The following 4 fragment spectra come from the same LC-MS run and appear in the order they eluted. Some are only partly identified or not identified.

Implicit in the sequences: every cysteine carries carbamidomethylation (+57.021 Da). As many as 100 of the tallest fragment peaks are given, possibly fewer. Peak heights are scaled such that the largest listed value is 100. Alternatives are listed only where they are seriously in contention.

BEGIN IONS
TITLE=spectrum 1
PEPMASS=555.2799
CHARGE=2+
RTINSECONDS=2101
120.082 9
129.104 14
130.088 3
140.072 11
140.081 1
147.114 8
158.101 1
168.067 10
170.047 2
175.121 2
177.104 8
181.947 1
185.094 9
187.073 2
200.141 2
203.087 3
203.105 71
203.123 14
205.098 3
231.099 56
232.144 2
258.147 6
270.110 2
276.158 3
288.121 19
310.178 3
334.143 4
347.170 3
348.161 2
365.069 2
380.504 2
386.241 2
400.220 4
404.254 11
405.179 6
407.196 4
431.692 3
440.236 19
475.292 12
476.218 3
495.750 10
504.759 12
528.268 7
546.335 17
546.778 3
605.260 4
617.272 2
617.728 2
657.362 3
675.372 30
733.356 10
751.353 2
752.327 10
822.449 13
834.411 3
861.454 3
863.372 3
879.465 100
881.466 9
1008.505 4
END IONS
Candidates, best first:
#1 TEGFEAAKEK	99%
Assigned peaks: y8 (879.465), a2 (203.105), b2 (231.099), y6 (675.372), b3 (288.121), y8++ (440.236), y5 (546.335), y1-H2O (129.104), y7 (822.449), y4 (475.292), y9++ (504.759), y3 (404.254), y9-H2O++ (495.750), immonium F (120.082), int(GF-CO) (177.104), y1 (147.114), y2-H2O (258.147), int(GFEA) (405.179), int(EGF) (334.143), y9 (1008.505), int(EAAK) (400.220), y8-H2O (861.454), y2 (276.158), y1-NH3 (130.088), int(GF) (205.098), y6-H2O (657.362), b8 (834.411), b3-H2O (270.110), y3-H2O (386.241), int(AK) (200.141), int(EG) (187.073), int(FEA) (348.161)

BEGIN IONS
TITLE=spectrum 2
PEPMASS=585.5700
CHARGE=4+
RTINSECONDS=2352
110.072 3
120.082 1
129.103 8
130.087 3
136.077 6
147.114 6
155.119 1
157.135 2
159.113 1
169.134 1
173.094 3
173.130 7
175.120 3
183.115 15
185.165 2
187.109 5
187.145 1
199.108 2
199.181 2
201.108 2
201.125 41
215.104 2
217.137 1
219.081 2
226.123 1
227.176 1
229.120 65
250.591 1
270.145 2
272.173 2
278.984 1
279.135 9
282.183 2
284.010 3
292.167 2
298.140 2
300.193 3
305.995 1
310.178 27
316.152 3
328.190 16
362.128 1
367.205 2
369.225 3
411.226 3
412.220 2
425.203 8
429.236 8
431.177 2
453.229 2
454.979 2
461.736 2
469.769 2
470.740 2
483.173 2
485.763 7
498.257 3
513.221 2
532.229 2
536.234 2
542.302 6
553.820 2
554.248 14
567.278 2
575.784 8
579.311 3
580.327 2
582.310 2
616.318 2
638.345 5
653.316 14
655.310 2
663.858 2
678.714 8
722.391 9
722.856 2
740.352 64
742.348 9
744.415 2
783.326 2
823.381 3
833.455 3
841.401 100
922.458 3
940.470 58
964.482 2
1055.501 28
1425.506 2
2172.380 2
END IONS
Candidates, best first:
#1 EPPKPKTKHKLDVTSVEDYK	90%
Assigned peaks: y7 (841.401), int(LD) (229.120), y6 (740.352), y8 (940.470), int(VT) (201.125), y9 (1055.501), y2 (310.178), int(LDV) (328.190), int(VT-H2O) (183.115), y5 (653.316), y4 (554.248), y3 (425.203), y1-H2O (129.103), int(LDVT) (429.236), y10-H2O++ (575.784), int(VT-CO) (173.130), y1 (147.114), immonium Y (136.077), int(SV) (187.109), immonium H (110.072), int(DVT) (316.152), y8-H2O (922.458), y1-NH3 (130.087), y7-H2O (823.381), int(SVED) (431.177), y8++ (470.740), int(DVT-H2O) (298.140), int(DV) (215.104), y4-H2O (536.234), y8-H2O++ (461.736), y2-H2O (292.167), a2 (199.108), int(SV-CO) (159.113)

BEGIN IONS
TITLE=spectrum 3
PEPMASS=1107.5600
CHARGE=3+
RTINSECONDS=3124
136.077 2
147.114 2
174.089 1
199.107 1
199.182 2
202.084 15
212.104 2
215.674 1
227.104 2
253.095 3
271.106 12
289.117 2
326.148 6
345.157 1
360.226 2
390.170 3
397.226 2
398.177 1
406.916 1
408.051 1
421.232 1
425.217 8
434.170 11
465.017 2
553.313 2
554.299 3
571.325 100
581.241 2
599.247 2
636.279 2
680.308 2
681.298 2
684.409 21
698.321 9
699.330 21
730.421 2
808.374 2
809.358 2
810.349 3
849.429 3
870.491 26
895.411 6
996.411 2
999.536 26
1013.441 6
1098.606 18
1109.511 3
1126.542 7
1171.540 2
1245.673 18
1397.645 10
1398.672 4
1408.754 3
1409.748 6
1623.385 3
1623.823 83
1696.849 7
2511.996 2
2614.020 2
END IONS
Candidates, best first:
#1 TKEVDQQLLSVQTRN(deam)SSCFVEWIPNNVK	30%
#2 TKEVDQQLLSVQ(deam)TRNSSCFVEWIPNNVK	20%
#3 TKEVDQ(deam)QLLSVQTRNSSCFVEWIPNNVK	20%
#4 TKEVDQQ(deam)LLSVQTRNSSCFVEWIPNNVK	20%
Same sequence; the site is what is uncertain.
Assigned peaks (first sequence): y5 (571.325), y7 (870.491), y8 (999.536), y6 (684.409), y10 (1245.673), y9 (1098.606), int(PNNV) (425.217), int(PNN) (326.148), y5-NH3 (554.299), int(WIP) (397.226), y3 (360.226), y1 (147.114), int(PN) (212.104)

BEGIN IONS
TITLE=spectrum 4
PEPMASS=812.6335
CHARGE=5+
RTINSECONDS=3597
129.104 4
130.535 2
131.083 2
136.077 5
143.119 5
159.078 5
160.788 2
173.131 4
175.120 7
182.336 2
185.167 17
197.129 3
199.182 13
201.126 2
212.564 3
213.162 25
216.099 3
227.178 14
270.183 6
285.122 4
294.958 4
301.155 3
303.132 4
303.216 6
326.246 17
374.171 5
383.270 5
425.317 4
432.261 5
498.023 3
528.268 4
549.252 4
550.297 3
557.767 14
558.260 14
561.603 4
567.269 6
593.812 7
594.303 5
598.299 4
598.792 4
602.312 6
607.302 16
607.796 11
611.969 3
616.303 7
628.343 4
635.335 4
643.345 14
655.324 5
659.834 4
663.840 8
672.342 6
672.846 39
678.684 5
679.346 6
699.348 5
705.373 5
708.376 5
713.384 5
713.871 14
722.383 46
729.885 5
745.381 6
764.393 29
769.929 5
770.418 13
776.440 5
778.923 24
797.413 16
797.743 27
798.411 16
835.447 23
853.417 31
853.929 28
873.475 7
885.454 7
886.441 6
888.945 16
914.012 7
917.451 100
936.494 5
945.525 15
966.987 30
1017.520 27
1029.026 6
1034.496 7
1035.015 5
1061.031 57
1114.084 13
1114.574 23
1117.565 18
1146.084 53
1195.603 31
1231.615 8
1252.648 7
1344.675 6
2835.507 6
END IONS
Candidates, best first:
#1 ASSGASGGKIDNSVLVLIVGLSTVGAGAYAYKTM(ox)KEDEKR	99%
Assigned peaks: y16++ (917.451), y19++ (1061.031), y21++ (1146.084), b16++ (722.383), b15++ (672.846), y22++ (1195.603), y14++ (853.417), y17++ (966.987), y21+++ (764.393), y18++ (1017.520), y22+++ 13C (797.743), int(VL) (213.162), b17++ (778.923), y20++ (1117.565), int(VL-CO) (185.167), int(LVL) (326.246), b10-H2O (798.411), y22+++ (797.413), y15++ (888.945), b14-H2O++ (607.302), int(LI) (227.178), b13-H2O++ (557.767), b16-NH3++ (713.871), b13-NH3++ (558.260), b17-NH3++ (770.418), int(LI-CO) (199.182), y21-CH4SO++ (1114.084), b14-NH3++ (607.796), b15-H2O++ (663.840), b14 (1231.615), y16-CH4SO++ (885.454), b14++ (616.303), y8-H2O (1034.496), y1 (175.120), y10++ (672.342), y2 (303.216), y19-CH4SO++ (1029.026), int(IVG) (270.183), y20+++ (745.381), b15 (1344.675), y11-NH3++ (699.348), y18+++ (678.684), b5 (374.171), y3 (432.261), immonium Y (136.077), b2 (159.078), b16-H2O++ (713.384), b17-H2O++ (769.929), int(LIVG) (383.270), b4-H2O (285.122), int(LS-CO) (173.131), int(VLVL) (425.317), b4 (303.132), y16+++ (611.969), int(NSV) (301.155), int(SGA) (216.099), int(LS) (201.126), a2 (131.083)

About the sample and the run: Species of origin: Homo sapiens. Spectra were acquired by HCD fragmentation.